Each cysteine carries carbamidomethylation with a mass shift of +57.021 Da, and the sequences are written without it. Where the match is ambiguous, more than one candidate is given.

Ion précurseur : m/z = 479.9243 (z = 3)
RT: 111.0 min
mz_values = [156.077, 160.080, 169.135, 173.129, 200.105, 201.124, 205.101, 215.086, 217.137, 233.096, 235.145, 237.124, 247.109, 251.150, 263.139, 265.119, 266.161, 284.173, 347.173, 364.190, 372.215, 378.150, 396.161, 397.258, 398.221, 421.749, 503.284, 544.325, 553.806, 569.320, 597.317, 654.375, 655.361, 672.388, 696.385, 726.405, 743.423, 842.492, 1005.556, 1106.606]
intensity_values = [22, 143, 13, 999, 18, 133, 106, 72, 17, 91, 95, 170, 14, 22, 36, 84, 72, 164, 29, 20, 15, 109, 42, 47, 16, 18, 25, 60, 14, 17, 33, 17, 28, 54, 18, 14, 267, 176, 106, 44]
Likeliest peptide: SIMTYVAQFLHK
How sure: 0.99
Calculated mass: 1436.7486 Da
Error: +1.7 ppm
Cleavages seen: 9 of 11
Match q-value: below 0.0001
Observed mass: 1436.751 Da
Assignments: 173.129 [a2] | 200.105 [internal AQ] | 201.124 [b2] | 205.101 [internal MT-CO] | 215.086 [internal MT-H2O] | 233.096 [internal MT] | 235.145 [internal YV-CO] | 237.124 [internal TY-CO] | 247.109 [internal TY-H2O] | 251.150 [internal LH] | 263.139 [internal YV] | 265.119 [internal TY] | 266.161 [y2-H2O] | 284.173 [y2] | 347.173 [internal AQF] | 364.190 [internal TYV] | 372.215 [y6^2+] | 378.150 [internal MTY-H2O] | 396.161 [internal MTY] | 397.258 [y3] | 398.221 [internal FLH] | 421.749 [y7^2+] | 503.284 [y8^2+] | 544.325 [y4] | 553.806 [y9^2+] | 655.361 [y5-NH3] | 672.388 [y5] | 743.423 [y6] | 842.492 [y7] | 1005.556 [y8] | 1106.606 [y9]

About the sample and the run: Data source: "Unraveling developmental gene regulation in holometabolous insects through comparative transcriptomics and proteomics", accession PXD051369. Organism of origin: Bombyx mori. Conditions of this sample: material: whole animal; time: pupa, day 3 post-pupation; stage: pupa. Proteins were proteolysed with trypsin. Instrument = Orbitrap Exploris 480; fragmentation = HCD.